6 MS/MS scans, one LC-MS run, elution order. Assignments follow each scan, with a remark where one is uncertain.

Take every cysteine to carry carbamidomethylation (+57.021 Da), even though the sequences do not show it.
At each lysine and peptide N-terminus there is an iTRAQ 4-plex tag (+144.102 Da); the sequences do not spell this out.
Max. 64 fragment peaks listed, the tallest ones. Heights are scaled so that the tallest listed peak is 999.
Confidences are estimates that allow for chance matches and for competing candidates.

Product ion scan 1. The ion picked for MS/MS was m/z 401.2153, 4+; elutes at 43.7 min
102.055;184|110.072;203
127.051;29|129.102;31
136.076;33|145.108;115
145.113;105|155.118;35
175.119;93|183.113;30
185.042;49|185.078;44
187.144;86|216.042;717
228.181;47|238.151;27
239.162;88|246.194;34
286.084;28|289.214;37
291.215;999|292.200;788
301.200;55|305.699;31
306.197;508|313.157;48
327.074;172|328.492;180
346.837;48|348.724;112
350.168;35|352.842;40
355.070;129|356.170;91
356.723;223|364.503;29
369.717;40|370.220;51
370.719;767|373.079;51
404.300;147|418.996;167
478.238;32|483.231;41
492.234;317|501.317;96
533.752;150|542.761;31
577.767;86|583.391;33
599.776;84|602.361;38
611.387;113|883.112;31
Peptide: KGHEY(+79.97)TNIK
Estimated confidence: very strong, 99%
Next best: n/a
Bonds covered: 6 of 8; Observed mass: 1600.832 Da
Explained peaks:
102.055;184 = imm. E|110.072;203 = imm. H
127.051;29 = n/a|129.102;31 = n/a
136.076;33 = imm. Y|145.108;115 = intact tag
145.113;105 = n/a|155.118;35 = n/a
175.119;93 = n/a|183.113;30 = n/a
185.042;49 = n/a|185.078;44 = n/a
187.144;86 = n/a|216.042;717 = imm. Y(ph)
228.181;47 = n/a|238.151;27 = n/a
239.162;88 = n/a|246.194;34 = n/a
286.084;28 = n/a|289.214;37 = n/a
291.215;999 = y1|292.200;788 = n/a
301.200;55 = n/a|305.699;31 = n/a
306.197;508 = b3²⁺|313.157;48 = n/a
327.074;172 = n/a|328.492;180 = b5³⁺
346.837;48 = n/a|348.724;112 = n/a
350.168;35 = n/a|352.842;40 = n/a
355.070;129 = internal-EY(+79.97)-H2O|356.170;91 = n/a
356.723;223 = n/a|364.503;29 = n/a
369.717;40 = n/a|370.220;51 = n/a
370.719;767 = b4²⁺|373.079;51 = internal-EY(+79.97)
404.300;147 = y2|418.996;167 = n/a
478.238;32 = n/a|483.231;41 = b5-H2O²⁺
492.234;317 = b5²⁺|501.317;96 = y3-NH3
533.752;150 = b6-H2O²⁺|542.761;31 = b6²⁺
577.767;86 = n/a|583.391;33 = a3
599.776;84 = b7²⁺|602.361;38 = y4-NH3
611.387;113 = b3|883.112;31 = n/a

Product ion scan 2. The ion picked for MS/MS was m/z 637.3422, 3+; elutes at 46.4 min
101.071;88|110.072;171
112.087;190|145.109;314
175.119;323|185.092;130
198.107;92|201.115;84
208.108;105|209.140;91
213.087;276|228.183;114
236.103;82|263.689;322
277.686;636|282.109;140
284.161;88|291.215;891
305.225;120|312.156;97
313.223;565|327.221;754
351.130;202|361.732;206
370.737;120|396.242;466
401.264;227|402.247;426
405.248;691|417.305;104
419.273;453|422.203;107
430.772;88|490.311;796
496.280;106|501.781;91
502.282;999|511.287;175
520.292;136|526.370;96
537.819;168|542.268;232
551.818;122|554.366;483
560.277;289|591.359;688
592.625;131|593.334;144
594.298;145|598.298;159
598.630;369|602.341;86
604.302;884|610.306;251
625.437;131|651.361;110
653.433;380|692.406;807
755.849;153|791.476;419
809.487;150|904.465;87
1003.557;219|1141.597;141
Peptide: KHVSS(+79.97)PDVTTAQK
Estimated confidence: strong, 95%
Next best: n/a
Bonds covered: 11 of 12; Observed mass: 1909.005 Da
Explained peaks:
101.071;88 = imm. Q|110.072;171 = imm. H
112.087;190 = n/a|145.109;314 = intact tag
175.119;323 = n/a|185.092;130 = internal-PD-CO
198.107;92 = n/a|201.115;84 = n/a
208.108;105 = n/a|209.140;91 = n/a
213.087;276 = internal-PD|228.183;114 = n/a
236.103;82 = n/a|263.689;322 = n/a
277.686;636 = b2²⁺|282.109;140 = n/a
284.161;88 = n/a|291.215;891 = y1
305.225;120 = n/a|312.156;97 = internal-PDV
313.223;565 = n/a|327.221;754 = b3²⁺
351.130;202 = n/a|361.732;206 = b4-H2O²⁺
370.737;120 = b4²⁺|396.242;466 = y6²⁺
401.264;227 = y2-H2O|402.247;426 = y2-NH3
405.248;691 = b5-H3PO4²⁺|417.305;104 = b1
419.273;453 = y2|422.203;107 = n/a
430.772;88 = n/a|490.311;796 = y3
496.280;106 = n/a|501.781;91 = n/a
502.282;999 = y8²⁺|511.287;175 = b7-H3PO4²⁺
520.292;136 = n/a|526.370;96 = a2
537.819;168 = n/a|542.268;232 = n/a
551.818;122 = n/a|554.366;483 = b2
560.277;289 = b7²⁺|591.359;688 = y4
592.625;131 = n/a|593.334;144 = n/a
594.298;145 = n/a|598.298;159 = n/a
598.630;369 = n/a|602.341;86 = n/a
604.302;884 = n/a|610.306;251 = n/a
625.437;131 = a3|651.361;110 = n/a
653.433;380 = b3|692.406;807 = y5
755.849;153 = n/a|791.476;419 = y6
809.487;150 = b5-H3PO4|904.465;87 = n/a
1003.557;219 = y8|1141.597;141 = n/a

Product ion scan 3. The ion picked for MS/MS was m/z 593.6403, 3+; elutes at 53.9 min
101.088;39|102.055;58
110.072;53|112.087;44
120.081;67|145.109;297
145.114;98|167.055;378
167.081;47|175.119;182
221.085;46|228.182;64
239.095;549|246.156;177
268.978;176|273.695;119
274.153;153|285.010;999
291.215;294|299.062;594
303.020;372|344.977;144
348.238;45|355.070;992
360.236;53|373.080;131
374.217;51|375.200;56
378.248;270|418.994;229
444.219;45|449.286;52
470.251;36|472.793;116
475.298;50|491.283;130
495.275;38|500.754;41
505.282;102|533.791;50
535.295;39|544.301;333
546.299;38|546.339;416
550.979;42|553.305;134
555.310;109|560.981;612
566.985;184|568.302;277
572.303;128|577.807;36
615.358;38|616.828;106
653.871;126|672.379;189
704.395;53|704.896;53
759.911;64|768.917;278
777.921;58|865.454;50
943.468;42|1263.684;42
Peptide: ETSFQKGS(+79.97)PASK
Estimated confidence: very strong, 99%
Next best: n/a
Bonds covered: 8 of 11; Observed mass: 1777.899 Da
Explained peaks:
101.088;39 = n/a|102.055;58 = imm. E
110.072;53 = n/a|112.087;44 = n/a
120.081;67 = imm. F|145.109;297 = intact tag
145.114;98 = n/a|167.055;378 = n/a
167.081;47 = n/a|175.119;182 = n/a
221.085;46 = n/a|228.182;64 = n/a
239.095;549 = n/a|246.156;177 = a1
268.978;176 = n/a|273.695;119 = n/a
274.153;153 = b1|285.010;999 = n/a
291.215;294 = y1|299.062;594 = n/a
303.020;372 = n/a|344.977;144 = n/a
348.238;45 = n/a|355.070;992 = n/a
360.236;53 = y2-H2O|373.080;131 = n/a
374.217;51 = n/a|375.200;56 = b2
378.248;270 = y2|418.994;229 = n/a
444.219;45 = b3-H2O|449.286;52 = y3
470.251;36 = n/a|472.793;116 = y7-H3PO4²⁺
475.298;50 = n/a|491.283;130 = n/a
495.275;38 = n/a|500.754;41 = n/a
505.282;102 = b6²⁺|533.791;50 = b7²⁺
535.295;39 = n/a|544.301;333 = n/a
546.299;38 = n/a|546.339;416 = y4
550.979;42 = n/a|553.305;134 = n/a
555.310;109 = n/a|560.981;612 = precursor-H3PO4³⁺
566.985;184 = n/a|568.302;277 = b8-H3PO4²⁺
572.303;128 = n/a|577.807;36 = n/a
615.358;38 = y5-H3PO4|616.828;106 = b9-H3PO4²⁺
653.871;126 = y10-H3PO4²⁺|672.379;189 = y6-H3PO4
704.395;53 = y11-H3PO4²⁺|704.896;53 = y11-H3PO4²⁺ isotope
759.911;64 = n/a|768.917;278 = n/a
777.921;58 = n/a|865.454;50 = n/a
943.468;42 = n/a|1263.684;42 = n/a

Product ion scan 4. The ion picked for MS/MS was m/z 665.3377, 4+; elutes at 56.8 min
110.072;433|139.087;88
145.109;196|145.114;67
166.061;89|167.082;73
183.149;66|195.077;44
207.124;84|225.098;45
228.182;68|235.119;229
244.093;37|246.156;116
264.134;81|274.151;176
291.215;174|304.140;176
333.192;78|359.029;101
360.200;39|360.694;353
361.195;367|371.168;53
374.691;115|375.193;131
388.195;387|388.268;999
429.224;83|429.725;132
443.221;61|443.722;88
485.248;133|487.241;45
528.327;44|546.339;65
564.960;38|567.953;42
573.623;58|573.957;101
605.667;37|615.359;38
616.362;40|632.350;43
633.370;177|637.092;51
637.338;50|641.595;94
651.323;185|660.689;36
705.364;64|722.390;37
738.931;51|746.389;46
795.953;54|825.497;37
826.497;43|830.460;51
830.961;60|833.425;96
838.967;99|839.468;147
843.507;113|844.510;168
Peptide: ENPPS(+79.97)PHSNSSGKQPLSGTPK
Estimated confidence: very strong, 98%
Next best: n/a
Bonds covered: 8 of 20; Observed mass: 2657.322 Da
Explained peaks:
110.072;433 = imm. H|139.087;88 = n/a
145.109;196 = intact tag|145.114;67 = n/a
166.061;89 = n/a|167.082;73 = n/a
183.149;66 = n/a|195.077;44 = n/a
207.124;84 = internal-PH-CO|225.098;45 = internal-HS
228.182;68 = n/a|235.119;229 = internal-PH
244.093;37 = n/a|246.156;116 = a1
264.134;81 = n/a|274.151;176 = b1
291.215;174 = y1|304.140;176 = n/a
333.192;78 = n/a|359.029;101 = n/a
360.200;39 = a2|360.694;353 = n/a
361.195;367 = n/a|371.168;53 = b2-NH3
374.691;115 = n/a|375.193;131 = n/a
388.195;387 = b2|388.268;999 = y2
429.224;83 = n/a|429.725;132 = n/a
443.221;61 = b7-H3PO4²⁺|443.722;88 = n/a
485.248;133 = b3|487.241;45 = n/a
528.327;44 = y4-H2O|546.339;65 = y4
564.960;38 = n/a|567.953;42 = n/a
573.623;58 = n/a|573.957;101 = n/a
605.667;37 = n/a|615.359;38 = y5-H2O
616.362;40 = n/a|632.350;43 = n/a
633.370;177 = y5|637.092;51 = n/a
637.338;50 = n/a|641.595;94 = n/a
651.323;185 = b5-H3PO4|660.689;36 = n/a
705.364;64 = n/a|722.390;37 = n/a
738.931;51 = n/a|746.389;46 = n/a
795.953;54 = n/a|825.497;37 = y7-H2O
826.497;43 = n/a|830.460;51 = n/a
830.961;60 = n/a|833.425;96 = n/a
838.967;99 = n/a|839.468;147 = n/a
843.507;113 = y7|844.510;168 = n/a

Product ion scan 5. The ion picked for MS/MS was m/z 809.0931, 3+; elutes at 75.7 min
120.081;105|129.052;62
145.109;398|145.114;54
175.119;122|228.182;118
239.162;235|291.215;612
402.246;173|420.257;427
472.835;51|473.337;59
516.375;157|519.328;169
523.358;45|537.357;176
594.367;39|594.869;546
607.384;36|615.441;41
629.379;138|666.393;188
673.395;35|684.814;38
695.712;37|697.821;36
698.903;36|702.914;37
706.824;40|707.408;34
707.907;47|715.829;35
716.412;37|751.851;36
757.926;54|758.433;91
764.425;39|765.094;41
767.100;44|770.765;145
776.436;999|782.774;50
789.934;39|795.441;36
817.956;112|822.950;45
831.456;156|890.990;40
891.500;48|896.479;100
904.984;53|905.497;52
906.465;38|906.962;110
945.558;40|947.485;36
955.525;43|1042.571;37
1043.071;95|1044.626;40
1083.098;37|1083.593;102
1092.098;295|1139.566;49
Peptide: VKVGKEDS(+79.97)SSTEFVEK
Estimated confidence: moderate, 80%
Next best: VKVGKEDSSS(+79.97)TEFVEK [very weak, 10%]; VKVGKEDSS(+79.97)STEFVEK [very weak, 5%]
The site of the modification is ambiguous.
Observed mass: 2424.257 Da
Explained peaks, assuming the first:
120.081;105 = imm. F|129.052;62 = n/a
145.109;398 = intact tag|145.114;54 = n/a
175.119;122 = n/a|228.182;118 = n/a
239.162;235 = n/a|291.215;612 = y1
402.246;173 = y2-H2O|420.257;427 = y2
472.835;51 = b5²⁺|473.337;59 = b5²⁺ isotope
516.375;157 = b2|519.328;169 = y3
523.358;45 = n/a|537.357;176 = b6²⁺
594.367;39 = n/a|594.869;546 = b7²⁺
607.384;36 = n/a|615.441;41 = b3
629.379;138 = b8-H3PO4²⁺|666.393;188 = y4
673.395;35 = n/a|684.814;38 = n/a
695.712;37 = n/a|697.821;36 = n/a
698.903;36 = n/a|702.914;37 = n/a
706.824;40 = n/a|707.408;34 = n/a
707.907;47 = n/a|715.829;35 = n/a
716.412;37 = b10-H3PO4²⁺|751.851;36 = n/a
757.926;54 = n/a|758.433;91 = n/a
764.425;39 = n/a|765.094;41 = n/a
767.100;44 = n/a|770.765;145 = n/a
776.436;999 = precursor-H3PO4³⁺|782.774;50 = n/a
789.934;39 = n/a|795.441;36 = y5
817.956;112 = n/a|822.950;45 = n/a
831.456;156 = b12-H3PO4²⁺|890.990;40 = n/a
891.500;48 = n/a|896.479;100 = y6
904.984;53 = b13-H3PO4²⁺|905.497;52 = n/a
906.465;38 = y14-H3PO4²⁺|906.962;110 = n/a
945.558;40 = n/a|947.485;36 = n/a
955.525;43 = n/a|1042.571;37 = y15-H3PO4²⁺
1043.071;95 = n/a|1044.626;40 = n/a
1083.098;37 = n/a|1083.593;102 = n/a
1092.098;295 = n/a|1139.566;49 = y9-H3PO4

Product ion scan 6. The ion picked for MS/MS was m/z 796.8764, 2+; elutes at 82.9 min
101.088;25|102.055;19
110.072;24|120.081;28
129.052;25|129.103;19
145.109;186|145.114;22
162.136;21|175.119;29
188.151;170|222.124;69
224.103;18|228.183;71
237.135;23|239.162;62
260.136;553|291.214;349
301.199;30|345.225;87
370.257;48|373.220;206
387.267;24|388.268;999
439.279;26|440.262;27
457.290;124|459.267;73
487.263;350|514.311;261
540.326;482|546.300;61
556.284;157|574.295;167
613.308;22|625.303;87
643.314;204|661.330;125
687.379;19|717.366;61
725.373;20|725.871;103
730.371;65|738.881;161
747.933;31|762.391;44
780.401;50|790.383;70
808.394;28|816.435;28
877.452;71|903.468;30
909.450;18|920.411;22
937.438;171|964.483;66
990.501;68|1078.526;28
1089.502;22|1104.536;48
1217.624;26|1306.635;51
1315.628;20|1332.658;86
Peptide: DLNSSFETS(+79.97)PK
Estimated confidence: very strong, 98%
Next best: n/a
Bonds covered: 9 of 10; Observed mass: 1591.738 Da
Explained peaks:
101.088;25 = n/a|102.055;19 = imm. E
110.072;24 = n/a|120.081;28 = imm. F
129.052;25 = n/a|129.103;19 = n/a
145.109;186 = intact tag|145.114;22 = n/a
162.136;21 = n/a|175.119;29 = n/a
188.151;170 = n/a|222.124;69 = n/a
224.103;18 = n/a|228.183;71 = n/a
237.135;23 = n/a|239.162;62 = n/a
260.136;553 = b1|291.214;349 = y1
301.199;30 = n/a|345.225;87 = a2
370.257;48 = y2-H2O|373.220;206 = b2
387.267;24 = n/a|388.268;999 = y2
439.279;26 = n/a|440.262;27 = n/a
457.290;124 = y3-H3PO4|459.267;73 = a3
487.263;350 = b3|514.311;261 = n/a
540.326;482 = n/a|546.300;61 = a4
556.284;157 = b4-H2O|574.295;167 = b4
613.308;22 = n/a|625.303;87 = n/a
643.314;204 = b5-H2O|661.330;125 = b5
687.379;19 = y5-H3PO4|717.366;61 = n/a
725.373;20 = n/a|725.871;103 = n/a
730.371;65 = n/a|738.881;161 = n/a
747.933;31 = n/a|762.391;44 = n/a
780.401;50 = a6|790.383;70 = b6-H2O
808.394;28 = b6|816.435;28 = n/a
877.452;71 = n/a|903.468;30 = n/a
909.450;18 = n/a|920.411;22 = b7-NH3
937.438;171 = b7|964.483;66 = n/a
990.501;68 = n/a|1078.526;28 = n/a
1089.502;22 = n/a|1104.536;48 = n/a
1217.624;26 = n/a|1306.635;51 = n/a
1315.628;20 = n/a|1332.658;86 = n/a

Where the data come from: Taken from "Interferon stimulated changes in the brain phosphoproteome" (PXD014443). The sample was sourced from Mus musculus. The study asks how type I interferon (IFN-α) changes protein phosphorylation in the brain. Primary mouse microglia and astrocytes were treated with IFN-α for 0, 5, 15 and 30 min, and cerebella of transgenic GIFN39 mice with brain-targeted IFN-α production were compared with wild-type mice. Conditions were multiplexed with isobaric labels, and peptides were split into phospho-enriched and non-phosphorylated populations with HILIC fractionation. Urea/thiourea lysis, reduction/alkylation, trypsin digestion, 4-plex iTRAQ labelling, phosphopeptide enrichment into single, multi and non-phosphorylated pools, offline HILIC fractionation (10 fractions), DDA on Q Exactive Plus. Sample conditions: material: primary astrocytes; extract: singly phosphorylated peptides; fraction: 2. The proteins had been digested by trypsin.